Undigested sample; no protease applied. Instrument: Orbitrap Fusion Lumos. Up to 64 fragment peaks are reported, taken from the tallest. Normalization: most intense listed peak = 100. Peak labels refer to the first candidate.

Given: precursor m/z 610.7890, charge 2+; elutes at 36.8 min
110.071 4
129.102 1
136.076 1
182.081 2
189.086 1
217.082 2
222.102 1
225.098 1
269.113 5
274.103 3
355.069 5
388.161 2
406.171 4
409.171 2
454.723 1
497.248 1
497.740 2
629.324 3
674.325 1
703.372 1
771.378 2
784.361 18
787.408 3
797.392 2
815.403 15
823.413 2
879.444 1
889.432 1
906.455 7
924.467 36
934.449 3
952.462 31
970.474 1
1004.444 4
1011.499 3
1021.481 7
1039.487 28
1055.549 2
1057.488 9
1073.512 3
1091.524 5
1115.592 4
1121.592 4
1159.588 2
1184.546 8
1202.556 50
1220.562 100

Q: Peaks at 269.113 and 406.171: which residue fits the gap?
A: The difference is 137.058, which corresponds to histidine (H), residue mass 137.059.

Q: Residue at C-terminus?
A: Tyrosine (Y)

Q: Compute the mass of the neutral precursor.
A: 1219.563 Da = 2 × (m/z − 1.00728).

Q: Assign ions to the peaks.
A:
m/z 110.071: imm. H
m/z 136.076: imm. Y
m/z 182.081: y1
m/z 269.113: y2
m/z 388.161: y3-H2O
m/z 406.171: y3
m/z 629.324: b5
m/z 787.408: a6
m/z 797.392: b6-H2O
m/z 815.403: b6
m/z 924.467: a7
m/z 934.449: b7-H2O
m/z 952.462: b7
m/z 1011.499: a8
m/z 1021.481: b8-H2O
m/z 1039.487: b8
m/z 1073.512: y8-H2O
m/z 1091.524: y8
m/z 1220.562: parent

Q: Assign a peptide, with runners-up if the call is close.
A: EERLTWHSY (very strong, 99%)

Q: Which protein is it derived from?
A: Chromobox protein homolog 1 (CBX1, P83916), residues 165 to 173.

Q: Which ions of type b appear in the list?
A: b5, b6, b7 and b8.

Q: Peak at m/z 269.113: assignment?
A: m/z 269.113 is due to y2, that is, the last 2 residues (SY), charge 1+.